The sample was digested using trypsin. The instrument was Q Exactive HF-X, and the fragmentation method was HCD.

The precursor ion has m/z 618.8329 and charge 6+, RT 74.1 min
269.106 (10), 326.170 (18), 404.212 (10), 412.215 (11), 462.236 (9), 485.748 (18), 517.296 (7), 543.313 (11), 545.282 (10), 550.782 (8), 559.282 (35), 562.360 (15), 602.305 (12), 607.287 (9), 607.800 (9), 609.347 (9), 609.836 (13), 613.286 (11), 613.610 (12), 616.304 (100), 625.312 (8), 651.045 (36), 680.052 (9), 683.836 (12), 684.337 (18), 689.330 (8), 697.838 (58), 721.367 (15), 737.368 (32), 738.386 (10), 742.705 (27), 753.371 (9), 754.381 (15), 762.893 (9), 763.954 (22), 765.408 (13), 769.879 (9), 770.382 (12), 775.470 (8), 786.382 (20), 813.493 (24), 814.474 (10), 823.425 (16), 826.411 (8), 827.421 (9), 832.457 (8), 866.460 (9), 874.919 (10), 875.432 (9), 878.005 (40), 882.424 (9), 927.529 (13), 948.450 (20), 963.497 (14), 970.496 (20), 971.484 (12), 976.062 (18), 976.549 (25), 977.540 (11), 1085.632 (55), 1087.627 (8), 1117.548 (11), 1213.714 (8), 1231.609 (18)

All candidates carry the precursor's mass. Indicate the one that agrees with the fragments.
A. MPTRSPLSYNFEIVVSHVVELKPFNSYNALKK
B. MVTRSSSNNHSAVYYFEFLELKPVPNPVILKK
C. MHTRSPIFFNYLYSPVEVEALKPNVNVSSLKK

It's C: MHTRSPIFFNYLYSPVEVEALKPNVNVSSLKK. Compare the matched b and y ions: 0 for A, 1 for B and 24 for C.

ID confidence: 99%
Peak assignments: [(562.360, "y_5"), (775.470, "y_7"), (1085.632, "y_10"), (543.313, "y_10^2+"), (1213.714, "y_11"), (763.954, "y_14^2+"), (813.493, "y_15^2+"), (878.005, "y_16^2+"), (927.529, "y_17^2+"), (976.062, "y_18^2+"), (651.045, "y_18^3+"), (680.052, "y_19^3+"), (269.106, "b_2"), (613.286, "b_5"), (823.425, "b_7"), (412.215, "b_7^2+"), (970.496, "b_8"), (485.748, "b_8^2+"), (1117.548, "b_9"), (559.282, "b_9^2+"), (1231.609, "b_10"), (616.304, "b_10^2+"), (697.838, "b_11^2+"), (754.381, "b_12^2+"), (550.782, "b_9-NH3^2+"), (607.800, "b_10-NH3^2+"), (689.330, "b_11-NH3^2+"), (326.170, "internal-PVE")]